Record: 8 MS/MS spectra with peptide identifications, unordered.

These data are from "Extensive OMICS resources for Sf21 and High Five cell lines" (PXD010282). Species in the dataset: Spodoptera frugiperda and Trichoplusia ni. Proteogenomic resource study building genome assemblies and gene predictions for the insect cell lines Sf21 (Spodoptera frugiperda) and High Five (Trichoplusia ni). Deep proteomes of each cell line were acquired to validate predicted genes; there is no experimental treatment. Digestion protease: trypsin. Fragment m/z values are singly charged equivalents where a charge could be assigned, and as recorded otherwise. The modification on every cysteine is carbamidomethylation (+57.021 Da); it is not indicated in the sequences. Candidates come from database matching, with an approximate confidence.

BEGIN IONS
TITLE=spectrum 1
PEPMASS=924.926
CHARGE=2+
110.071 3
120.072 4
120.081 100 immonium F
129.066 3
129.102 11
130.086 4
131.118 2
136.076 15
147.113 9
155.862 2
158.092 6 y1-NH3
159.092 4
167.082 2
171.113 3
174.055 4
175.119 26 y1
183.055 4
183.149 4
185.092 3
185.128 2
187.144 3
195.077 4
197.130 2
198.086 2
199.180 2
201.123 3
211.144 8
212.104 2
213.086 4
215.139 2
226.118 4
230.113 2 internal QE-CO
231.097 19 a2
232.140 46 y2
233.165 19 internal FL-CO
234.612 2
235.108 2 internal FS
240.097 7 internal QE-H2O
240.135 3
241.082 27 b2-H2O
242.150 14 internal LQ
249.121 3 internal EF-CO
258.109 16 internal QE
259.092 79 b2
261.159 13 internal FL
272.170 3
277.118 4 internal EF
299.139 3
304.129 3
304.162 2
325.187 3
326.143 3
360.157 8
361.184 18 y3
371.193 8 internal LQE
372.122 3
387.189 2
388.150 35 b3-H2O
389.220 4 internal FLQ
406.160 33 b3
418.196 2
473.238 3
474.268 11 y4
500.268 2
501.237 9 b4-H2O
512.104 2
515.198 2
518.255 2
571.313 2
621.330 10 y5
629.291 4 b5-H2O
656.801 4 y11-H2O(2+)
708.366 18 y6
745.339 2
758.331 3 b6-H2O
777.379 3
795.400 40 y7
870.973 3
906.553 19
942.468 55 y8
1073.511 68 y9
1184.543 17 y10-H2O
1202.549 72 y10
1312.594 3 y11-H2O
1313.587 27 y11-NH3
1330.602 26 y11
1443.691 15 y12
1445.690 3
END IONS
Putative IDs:
  EEFLQEMFSSFIEGR (prob. 99%)
Intensity explained: 82% | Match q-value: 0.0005 | Precursor neutral mass: 1847.837 Da | Residues the ladder does not order: none

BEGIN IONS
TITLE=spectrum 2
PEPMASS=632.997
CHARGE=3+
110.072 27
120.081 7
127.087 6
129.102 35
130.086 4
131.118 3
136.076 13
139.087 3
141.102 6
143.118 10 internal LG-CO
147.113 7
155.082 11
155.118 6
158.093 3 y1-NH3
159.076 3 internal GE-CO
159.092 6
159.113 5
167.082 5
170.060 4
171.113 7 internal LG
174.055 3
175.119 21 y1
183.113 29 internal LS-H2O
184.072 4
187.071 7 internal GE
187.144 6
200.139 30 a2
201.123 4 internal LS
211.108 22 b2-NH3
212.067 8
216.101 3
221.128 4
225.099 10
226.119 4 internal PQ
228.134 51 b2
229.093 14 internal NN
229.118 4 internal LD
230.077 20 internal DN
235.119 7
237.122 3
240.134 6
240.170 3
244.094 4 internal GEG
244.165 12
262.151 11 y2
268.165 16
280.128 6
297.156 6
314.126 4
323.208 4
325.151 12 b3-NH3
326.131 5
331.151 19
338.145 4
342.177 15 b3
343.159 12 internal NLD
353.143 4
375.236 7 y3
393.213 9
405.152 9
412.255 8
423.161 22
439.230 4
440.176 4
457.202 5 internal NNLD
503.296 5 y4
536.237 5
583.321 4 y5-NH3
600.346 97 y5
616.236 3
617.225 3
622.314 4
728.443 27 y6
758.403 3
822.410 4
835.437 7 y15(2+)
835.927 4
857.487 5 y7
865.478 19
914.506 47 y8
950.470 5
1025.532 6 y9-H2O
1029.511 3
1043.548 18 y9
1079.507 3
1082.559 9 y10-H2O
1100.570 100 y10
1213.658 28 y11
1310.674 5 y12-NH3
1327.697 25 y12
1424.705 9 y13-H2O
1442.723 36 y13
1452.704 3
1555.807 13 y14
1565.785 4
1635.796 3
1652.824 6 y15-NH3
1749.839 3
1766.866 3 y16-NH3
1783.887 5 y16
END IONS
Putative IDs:
  LNNLDNLGEGEKPQLSR (prob. 99%)
Intensity explained: 64% | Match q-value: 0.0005 | Precursor neutral mass: 1895.969 Da | Residues the ladder does not order: none

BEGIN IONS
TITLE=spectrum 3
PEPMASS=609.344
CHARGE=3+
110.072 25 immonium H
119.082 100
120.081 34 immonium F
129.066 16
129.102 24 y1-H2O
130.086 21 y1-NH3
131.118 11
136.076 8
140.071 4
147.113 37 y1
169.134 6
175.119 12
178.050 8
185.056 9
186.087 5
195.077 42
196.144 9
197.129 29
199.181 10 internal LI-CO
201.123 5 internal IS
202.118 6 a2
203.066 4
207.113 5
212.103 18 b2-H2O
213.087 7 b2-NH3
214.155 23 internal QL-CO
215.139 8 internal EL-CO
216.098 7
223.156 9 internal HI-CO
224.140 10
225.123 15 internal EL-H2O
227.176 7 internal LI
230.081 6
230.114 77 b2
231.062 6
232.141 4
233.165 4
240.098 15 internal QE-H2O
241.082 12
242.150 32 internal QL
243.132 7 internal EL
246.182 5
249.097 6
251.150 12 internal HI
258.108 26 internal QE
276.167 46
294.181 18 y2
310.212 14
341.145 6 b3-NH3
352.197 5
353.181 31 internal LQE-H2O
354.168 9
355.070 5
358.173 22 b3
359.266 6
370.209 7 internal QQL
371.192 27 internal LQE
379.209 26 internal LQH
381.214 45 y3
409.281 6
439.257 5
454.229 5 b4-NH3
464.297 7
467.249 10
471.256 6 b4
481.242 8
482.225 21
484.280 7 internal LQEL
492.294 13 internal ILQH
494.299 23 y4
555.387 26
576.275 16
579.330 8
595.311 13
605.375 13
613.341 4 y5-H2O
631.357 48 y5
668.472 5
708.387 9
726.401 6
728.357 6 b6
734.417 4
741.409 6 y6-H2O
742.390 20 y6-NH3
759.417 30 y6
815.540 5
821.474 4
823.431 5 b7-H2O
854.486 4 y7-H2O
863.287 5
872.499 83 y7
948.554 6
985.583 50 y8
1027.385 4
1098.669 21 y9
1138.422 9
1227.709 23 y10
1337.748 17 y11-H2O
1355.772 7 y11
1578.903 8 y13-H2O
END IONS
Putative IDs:
  TQQLQELILQHISFK (prob. 99%)
Intensity explained: 62% | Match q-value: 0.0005 | Precursor neutral mass: 1825.010 Da | Residues the ladder does not order: T1-Q2

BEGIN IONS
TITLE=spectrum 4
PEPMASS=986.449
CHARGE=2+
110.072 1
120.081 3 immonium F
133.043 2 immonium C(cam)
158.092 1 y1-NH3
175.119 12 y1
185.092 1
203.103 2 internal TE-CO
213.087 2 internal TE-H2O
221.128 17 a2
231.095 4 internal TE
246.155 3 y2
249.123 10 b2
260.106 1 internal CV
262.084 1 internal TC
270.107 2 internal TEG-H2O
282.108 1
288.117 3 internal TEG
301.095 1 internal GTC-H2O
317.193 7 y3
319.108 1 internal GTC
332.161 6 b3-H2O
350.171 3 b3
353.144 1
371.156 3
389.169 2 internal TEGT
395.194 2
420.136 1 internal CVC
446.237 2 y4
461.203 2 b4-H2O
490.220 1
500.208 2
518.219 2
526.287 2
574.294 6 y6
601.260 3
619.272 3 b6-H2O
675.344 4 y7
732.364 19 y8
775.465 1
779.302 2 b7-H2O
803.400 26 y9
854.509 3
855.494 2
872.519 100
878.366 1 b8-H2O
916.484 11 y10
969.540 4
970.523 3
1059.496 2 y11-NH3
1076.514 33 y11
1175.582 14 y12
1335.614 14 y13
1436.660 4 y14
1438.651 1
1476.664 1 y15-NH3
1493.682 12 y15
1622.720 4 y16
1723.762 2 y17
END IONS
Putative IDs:
  TFTEGTCVCIAGTGAEAAR (prob. 99%)
Intensity explained: 65% | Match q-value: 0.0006 | Precursor neutral mass: 1970.883 Da | Residues the ladder does not order: T1-F2, G14-A15

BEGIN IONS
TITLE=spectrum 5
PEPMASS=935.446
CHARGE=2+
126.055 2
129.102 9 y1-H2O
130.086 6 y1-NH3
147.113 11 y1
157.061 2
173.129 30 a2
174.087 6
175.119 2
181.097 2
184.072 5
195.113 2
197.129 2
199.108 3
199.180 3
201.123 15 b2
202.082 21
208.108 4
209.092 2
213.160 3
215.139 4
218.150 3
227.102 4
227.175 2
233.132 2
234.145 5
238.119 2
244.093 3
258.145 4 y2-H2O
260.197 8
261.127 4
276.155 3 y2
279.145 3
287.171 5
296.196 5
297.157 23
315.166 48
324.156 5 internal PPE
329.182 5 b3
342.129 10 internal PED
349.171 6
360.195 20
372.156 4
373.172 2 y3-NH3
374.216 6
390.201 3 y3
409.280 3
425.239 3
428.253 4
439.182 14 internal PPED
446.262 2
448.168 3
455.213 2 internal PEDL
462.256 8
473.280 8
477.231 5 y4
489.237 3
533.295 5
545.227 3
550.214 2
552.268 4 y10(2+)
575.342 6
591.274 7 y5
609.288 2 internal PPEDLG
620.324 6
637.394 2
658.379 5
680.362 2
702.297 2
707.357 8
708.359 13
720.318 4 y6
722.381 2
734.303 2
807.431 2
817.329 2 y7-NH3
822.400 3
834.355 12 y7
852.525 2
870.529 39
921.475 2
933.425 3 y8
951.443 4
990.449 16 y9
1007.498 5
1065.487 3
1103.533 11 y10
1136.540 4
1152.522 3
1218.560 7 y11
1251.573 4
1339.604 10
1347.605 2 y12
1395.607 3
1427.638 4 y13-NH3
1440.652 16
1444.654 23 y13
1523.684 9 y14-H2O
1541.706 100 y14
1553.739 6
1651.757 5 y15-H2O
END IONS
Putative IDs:
  SLQPPEDLGVNENSNEK (prob. 99%)
Intensity explained: 45% | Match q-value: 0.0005 | Precursor neutral mass: 1868.877 Da | Residues the ladder does not order: S1-L2

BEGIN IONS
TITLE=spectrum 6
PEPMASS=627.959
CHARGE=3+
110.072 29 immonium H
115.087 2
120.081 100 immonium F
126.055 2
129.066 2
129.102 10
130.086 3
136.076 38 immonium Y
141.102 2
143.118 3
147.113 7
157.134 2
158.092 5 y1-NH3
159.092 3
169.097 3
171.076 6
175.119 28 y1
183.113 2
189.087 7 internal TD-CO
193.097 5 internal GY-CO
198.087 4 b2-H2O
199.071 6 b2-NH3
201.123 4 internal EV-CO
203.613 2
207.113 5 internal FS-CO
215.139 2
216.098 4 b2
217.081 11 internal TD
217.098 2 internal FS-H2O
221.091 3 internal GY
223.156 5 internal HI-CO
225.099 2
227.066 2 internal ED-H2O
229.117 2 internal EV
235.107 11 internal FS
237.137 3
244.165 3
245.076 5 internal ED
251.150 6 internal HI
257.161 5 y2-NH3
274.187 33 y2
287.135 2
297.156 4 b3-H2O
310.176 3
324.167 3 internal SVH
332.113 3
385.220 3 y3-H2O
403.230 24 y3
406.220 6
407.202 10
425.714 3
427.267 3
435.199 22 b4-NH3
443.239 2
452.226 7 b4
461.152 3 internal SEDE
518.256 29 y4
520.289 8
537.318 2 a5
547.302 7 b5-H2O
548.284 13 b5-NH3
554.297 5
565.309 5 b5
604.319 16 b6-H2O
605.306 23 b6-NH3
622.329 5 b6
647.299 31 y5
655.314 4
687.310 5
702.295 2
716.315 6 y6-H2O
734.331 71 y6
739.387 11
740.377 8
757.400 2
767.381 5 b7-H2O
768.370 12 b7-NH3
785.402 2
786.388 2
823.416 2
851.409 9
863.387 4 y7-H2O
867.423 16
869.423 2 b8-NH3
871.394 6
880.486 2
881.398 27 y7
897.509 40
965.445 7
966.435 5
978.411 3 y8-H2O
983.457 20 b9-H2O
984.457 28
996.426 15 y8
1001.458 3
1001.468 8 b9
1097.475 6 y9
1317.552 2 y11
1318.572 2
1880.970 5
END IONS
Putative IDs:
  QSVHIGYTDFSEDEVR (prob. 99%)
Intensity explained: 72% | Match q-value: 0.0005 | Precursor neutral mass: 1880.855 Da | Residues the ladder does not order: Q1-S2, V3-H4

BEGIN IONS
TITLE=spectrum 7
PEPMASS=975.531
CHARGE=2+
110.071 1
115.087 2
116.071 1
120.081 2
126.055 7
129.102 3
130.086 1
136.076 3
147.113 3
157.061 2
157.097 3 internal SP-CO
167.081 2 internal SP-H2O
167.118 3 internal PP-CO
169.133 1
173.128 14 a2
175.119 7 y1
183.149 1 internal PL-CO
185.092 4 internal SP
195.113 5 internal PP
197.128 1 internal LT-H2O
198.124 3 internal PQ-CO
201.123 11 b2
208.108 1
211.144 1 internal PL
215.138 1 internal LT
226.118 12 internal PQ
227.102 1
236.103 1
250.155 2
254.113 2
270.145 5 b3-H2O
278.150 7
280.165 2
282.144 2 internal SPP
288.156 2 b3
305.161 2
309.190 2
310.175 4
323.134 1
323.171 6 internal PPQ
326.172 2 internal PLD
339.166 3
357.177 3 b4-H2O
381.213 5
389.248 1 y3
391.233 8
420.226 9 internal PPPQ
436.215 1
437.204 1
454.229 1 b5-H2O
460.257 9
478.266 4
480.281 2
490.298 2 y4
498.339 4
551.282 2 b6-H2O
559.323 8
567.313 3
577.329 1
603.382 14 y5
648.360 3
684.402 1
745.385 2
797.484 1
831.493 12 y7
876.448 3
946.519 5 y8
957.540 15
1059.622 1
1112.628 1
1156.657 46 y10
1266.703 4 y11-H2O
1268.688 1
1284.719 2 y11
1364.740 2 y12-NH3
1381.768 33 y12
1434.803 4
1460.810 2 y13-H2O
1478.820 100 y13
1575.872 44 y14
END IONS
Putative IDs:
  SISSPPPQPLDIDLTTLR (prob. 99%)
Intensity explained: 73% | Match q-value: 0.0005 | Precursor neutral mass: 1949.047 Da | Residues the ladder does not order: S1-I2, P9-L10, I12-D13, T16-L17

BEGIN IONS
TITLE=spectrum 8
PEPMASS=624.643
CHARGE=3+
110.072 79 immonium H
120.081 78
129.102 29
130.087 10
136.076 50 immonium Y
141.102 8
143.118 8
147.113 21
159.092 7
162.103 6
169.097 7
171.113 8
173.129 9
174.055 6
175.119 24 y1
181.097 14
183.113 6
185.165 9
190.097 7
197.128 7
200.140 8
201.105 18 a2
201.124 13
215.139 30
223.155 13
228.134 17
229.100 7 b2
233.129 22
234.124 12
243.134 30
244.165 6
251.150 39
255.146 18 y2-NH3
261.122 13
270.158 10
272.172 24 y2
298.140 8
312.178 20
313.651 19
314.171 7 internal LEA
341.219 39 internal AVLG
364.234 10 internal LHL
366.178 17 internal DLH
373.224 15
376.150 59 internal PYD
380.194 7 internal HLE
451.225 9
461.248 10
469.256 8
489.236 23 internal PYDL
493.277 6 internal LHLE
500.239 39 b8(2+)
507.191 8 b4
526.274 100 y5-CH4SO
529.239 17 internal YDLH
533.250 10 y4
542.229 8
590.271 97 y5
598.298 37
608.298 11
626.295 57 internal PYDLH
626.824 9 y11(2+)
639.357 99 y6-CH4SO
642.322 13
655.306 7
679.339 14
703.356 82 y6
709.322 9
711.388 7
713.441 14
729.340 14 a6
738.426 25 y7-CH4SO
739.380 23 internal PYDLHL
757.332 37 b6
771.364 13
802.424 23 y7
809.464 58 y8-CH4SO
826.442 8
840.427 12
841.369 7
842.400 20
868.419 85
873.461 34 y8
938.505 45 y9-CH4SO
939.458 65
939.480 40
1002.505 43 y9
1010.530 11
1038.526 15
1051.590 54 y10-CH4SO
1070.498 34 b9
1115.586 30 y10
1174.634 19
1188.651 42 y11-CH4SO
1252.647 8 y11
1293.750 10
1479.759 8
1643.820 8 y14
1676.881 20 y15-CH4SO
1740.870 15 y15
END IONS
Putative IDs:
  MPYDLHLEAVLGNM(ox)PR (prob. 99%)
Intensity explained: 59% | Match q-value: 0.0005 | Precursor neutral mass: 1870.907 Da | Residues the ladder does not order: Y3-D4, N13-M14